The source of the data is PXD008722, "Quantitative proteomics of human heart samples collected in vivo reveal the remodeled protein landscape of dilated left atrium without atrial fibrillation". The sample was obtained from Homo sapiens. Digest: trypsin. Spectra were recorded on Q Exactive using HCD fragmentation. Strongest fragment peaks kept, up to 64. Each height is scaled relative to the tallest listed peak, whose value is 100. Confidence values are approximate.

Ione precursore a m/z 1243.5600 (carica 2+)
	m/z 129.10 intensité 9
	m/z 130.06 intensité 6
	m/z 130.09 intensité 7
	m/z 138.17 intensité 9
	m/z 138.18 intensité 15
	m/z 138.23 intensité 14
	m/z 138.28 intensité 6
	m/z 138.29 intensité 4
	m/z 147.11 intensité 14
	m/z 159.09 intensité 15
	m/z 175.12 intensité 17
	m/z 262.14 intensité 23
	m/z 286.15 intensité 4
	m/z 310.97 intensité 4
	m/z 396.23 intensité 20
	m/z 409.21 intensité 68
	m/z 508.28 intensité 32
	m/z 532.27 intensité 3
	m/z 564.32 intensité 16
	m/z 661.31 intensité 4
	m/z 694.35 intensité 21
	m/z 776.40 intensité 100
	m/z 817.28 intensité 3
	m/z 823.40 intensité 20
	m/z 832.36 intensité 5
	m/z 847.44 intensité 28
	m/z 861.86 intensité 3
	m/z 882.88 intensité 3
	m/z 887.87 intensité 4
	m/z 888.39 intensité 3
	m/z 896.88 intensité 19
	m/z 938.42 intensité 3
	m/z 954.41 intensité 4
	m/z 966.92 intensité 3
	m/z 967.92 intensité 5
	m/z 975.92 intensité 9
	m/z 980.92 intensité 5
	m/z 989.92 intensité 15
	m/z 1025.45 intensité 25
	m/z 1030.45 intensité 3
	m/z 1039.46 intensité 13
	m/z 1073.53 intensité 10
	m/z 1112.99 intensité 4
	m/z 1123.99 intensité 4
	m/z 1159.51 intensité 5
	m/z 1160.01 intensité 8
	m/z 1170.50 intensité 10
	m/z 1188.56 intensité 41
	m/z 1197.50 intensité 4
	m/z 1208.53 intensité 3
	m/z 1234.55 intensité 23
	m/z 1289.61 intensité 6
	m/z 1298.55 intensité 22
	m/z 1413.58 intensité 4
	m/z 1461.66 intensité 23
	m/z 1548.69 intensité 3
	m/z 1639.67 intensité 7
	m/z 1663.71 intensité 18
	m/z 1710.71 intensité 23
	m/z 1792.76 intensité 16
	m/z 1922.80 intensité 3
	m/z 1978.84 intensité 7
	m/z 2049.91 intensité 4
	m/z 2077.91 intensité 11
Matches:
1. APARPAPDAPEDTGDSDEWVFDK (secure)
Matched intensity: 86% | Backbone bonds with an ion: 17 of 22 | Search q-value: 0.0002 | Source protein: Myosin-binding protein C, cardiac-type (MYBPC3, Q14896) | Position in protein: 693-715 | Precursor neutral mass: 2485.105 Da
Assigned peaks:
b8 776.40
y3 409.21
b12 1188.56
y4 508.28
b9 847.44
y8 1025.45
y2 262.14
b15 1461.66
y15 1710.71
parent-H2O++ 1234.55
y11 1298.55
y5 694.35
b4 396.23
y6 823.40
b18++ 896.88
b17 1663.71
b6 564.32
b18 1792.76
b19++ 989.92
imm. W 159.09
y1 147.11
b20++ 1039.46
b20 2077.91
b11 1073.53
b22++ 1170.50
y1-H2O 129.10
y21++ 13C 1160.01
b19 1978.84
y14 1639.67
y1-NH3 130.09
b13 1289.61
b17++ 832.36
y21++ 1159.51
b19-H2O++ 980.92
y12 1413.58
y10 1197.50
y20++ 1123.99
b21++ 1112.99
a20 2049.91
b18-H2O++ 887.87
internal WV 286.15
y7 938.42
b16 1548.69
b20-H2O++ 1030.45
y17 1922.80